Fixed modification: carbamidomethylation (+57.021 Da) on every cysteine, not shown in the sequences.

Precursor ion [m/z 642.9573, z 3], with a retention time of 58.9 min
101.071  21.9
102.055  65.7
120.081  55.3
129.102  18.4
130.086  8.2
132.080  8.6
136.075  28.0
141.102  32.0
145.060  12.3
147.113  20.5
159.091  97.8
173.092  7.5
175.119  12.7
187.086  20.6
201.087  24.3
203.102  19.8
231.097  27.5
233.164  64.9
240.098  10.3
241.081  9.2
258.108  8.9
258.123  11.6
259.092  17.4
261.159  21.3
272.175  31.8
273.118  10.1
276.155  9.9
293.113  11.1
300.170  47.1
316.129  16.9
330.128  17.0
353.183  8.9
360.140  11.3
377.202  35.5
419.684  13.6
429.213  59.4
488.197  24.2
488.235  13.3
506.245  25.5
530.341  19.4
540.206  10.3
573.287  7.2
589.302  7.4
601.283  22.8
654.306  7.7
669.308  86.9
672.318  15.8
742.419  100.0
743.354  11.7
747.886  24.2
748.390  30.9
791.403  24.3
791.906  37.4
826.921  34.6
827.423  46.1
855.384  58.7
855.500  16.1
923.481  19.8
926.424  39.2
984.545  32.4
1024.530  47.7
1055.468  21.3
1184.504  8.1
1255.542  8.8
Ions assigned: 147.113 [y1], 276.155 [y2], 377.202 [y3], 506.245 [y4], 669.308 [y5], 855.384 [y6], 926.424 [y7], 1055.468 [y8], 1184.504 [y9], 1255.542 [y10], 231.097 [b2], 360.140 [b3], 488.197 [b4], 601.283 [b5], 672.318 [b6], 743.354 [b7], 129.102 [y1-H2O], 130.086 [y1-NH3], 488.235 [y4-H2O], 419.684 [y6-NH3^2], 654.306 [b6-H2O], 203.102 [a2], 573.287 [a5], 330.128 [AEE internal], 101.071 [imm Q], 102.055 [imm E], 136.075 [imm Y], 159.091 [imm W]
Interpretation: TEEQIAAEEAWYETEK
Match confidence: confident
Formula: C84H123N19O33 | Calculated monoisotopic mass: 1925.8531 Da | Backbone bonds with an ion: 14 of 15 | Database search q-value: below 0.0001
Apparently also in the isolation window: IWEIPDGGLKR (2+), giving 175.119 [y1], 300.170 [b2], 429.213 [b3], 530.341 [y5], 742.419 [y7], 855.500 [y8], 984.545 [y9]

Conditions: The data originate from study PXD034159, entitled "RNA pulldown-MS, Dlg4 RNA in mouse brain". Sample origin: Mus musculus. The study aims to find brain RNA-binding proteins that prefer m6A-modified RNA. Biotinylated RNA baits from a known m6A site in the Dlg4 (PSD-95) mRNA 3'-UTR, carrying m6A or unmodified A, were used for pulldowns from mouse brain lysate. Enrichment was compared against the A-RNA and no-RNA pulldowns. Experimental condition: material: brain lysate; extract: RNA pulldown eluate (biotin elution). The proteins underwent trypsin digestion. Which instrument? Q Exactive HF.